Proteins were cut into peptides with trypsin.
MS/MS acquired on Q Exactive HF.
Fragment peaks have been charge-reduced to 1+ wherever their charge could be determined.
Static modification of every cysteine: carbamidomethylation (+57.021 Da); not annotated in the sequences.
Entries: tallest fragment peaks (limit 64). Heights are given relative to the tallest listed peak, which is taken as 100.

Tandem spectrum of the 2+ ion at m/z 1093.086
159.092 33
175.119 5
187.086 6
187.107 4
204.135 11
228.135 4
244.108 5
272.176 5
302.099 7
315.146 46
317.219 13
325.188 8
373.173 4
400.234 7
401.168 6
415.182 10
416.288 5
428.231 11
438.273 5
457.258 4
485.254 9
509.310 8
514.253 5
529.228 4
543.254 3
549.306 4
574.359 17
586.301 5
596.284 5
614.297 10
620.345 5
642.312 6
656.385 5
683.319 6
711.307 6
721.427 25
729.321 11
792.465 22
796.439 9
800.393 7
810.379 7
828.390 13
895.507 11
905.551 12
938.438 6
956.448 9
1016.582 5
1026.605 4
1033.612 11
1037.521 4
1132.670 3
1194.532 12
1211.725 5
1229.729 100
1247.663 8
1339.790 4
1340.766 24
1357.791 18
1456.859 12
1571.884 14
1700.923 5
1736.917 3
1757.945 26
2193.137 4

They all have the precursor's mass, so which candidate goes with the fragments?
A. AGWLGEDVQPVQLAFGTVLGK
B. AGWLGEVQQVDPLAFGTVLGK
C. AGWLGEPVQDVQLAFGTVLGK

The answer is AGWLGEDVQPVQLAFGTVLGK, option A. Looking at matched b and y ions, we get 22 for A, 14 for B and 16 for C.

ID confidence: near certain
Matched peaks:
* 204.14 = y2+
* 317.22 = y3+
* 416.29 = y4+
* 574.36 = y6+
* 721.43 = y7+
* 792.47 = y8+
* 905.55 = y9+
* 1033.61 = y10+
* 1132.67 = y11+
* 1229.73 = y12+
* 1357.79 = y13+
* 1456.86 = y14+
* 1571.88 = y15+
* 1700.92 = y16+
* 1757.95 = y17+
* 315.15 = b3+
* 428.23 = b4+
* 485.25 = b5+
* 614.30 = b6+
* 729.32 = b7+
* 828.39 = b8+
* 956.45 = b9+
* 187.11 = y2-NH3+
* 1016.58 = y10-NH3+
* 1211.73 = y12-H2O+
* 1339.79 = y13-H2O+
* 1340.77 = y13-NH3+
* 596.28 = b6-H2O+
* 711.31 = b7-H2O+
* 810.38 = b8-H2O+
* 938.44 = b9-H2O+
* 400.23 = a4+
* 457.26 = a5+
* 586.30 = a6+
* 800.39 = a8+
* 228.14 = internal VQ
* 244.11 = internal GW
* 302.10 = internal GED
* 325.19 = internal VQP
* 401.17 = internal GEDV
* 415.18 = internal LGED
* 438.27 = internal PVQL
* 509.31 = internal PVQLA
* 159.09 = immonium W